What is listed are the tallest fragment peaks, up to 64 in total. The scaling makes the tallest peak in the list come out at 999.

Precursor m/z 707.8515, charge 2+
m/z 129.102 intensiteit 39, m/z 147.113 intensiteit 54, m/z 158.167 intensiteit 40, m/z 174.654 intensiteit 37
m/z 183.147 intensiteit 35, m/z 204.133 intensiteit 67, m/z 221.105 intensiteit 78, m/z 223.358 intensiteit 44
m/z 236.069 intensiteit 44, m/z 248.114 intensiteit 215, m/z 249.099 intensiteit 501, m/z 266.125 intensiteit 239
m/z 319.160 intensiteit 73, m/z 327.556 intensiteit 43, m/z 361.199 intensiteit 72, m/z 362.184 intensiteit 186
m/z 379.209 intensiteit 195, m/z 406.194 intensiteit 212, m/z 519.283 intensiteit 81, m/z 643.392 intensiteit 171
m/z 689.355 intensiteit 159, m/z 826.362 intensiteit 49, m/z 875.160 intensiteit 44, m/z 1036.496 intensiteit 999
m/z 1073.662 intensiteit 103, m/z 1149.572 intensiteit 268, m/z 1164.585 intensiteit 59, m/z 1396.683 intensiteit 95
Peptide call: QHLPLDYSENAK (confidence 0.90)
PTMs: none; Chemical formula: C62H95N17O21; Mass error: -0.3 ppm; Share of listed intensity explained: 67%; Cleavages seen: 4 of 11; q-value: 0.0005; Organism: Trichoplusia ni; Neutral mass: 1413.688 Da
Peak assignments: y9 1036.496, b2-17 249.099, y10 1149.572, b2 266.125, b2-18 248.114, b3 379.209, b3-17 362.184, b3-18 361.199, y1 147.113, y7 826.362, y1-18 129.102

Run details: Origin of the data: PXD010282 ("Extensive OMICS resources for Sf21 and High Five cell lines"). Species in the dataset: Spodoptera frugiperda and Trichoplusia ni. Proteolysis was carried out with trypsin. Fragment peaks have been charge-reduced to 1+ wherever their charge could be determined.